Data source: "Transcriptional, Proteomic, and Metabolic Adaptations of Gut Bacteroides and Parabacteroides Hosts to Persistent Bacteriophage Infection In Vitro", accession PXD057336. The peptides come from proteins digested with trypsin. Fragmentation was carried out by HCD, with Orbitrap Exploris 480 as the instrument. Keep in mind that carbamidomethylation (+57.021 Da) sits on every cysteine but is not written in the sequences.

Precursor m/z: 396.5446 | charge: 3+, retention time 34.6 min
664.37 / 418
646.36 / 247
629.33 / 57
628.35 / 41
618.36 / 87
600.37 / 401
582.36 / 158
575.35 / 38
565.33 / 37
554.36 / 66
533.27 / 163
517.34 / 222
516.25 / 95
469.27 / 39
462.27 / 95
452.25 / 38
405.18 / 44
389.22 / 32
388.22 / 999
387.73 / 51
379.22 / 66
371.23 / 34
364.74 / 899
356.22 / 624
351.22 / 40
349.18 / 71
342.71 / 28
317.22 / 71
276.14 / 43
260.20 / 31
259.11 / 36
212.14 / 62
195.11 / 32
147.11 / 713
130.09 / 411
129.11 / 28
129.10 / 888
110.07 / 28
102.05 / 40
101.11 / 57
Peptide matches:
1. M[Oxidation]KAHEILSSR: fairly high
Modified residues: oxidation on M1 | Elemental formula: C49H86N16O16S | Error: -0.7 ppm | Neutral mass: 1186.612 Da
What each peak is: 101.11 (imm K); 102.05 (imm E); 110.07 (imm H); 129.11 (imm R); 212.14 (b2-CH4SO); 259.11 (b2-NH3); 276.14 (b2); 349.18 (y3); 462.27 (y4); 575.35 (y5)
Likely also present: KM[Oxidation]SLGIK/2 at m/z 396.74, with 147.11 (y1); 260.20 (y2); 317.22 (y3); 517.34 (y5); 533.27 (b5); 646.36 (b6); 664.37 (y6)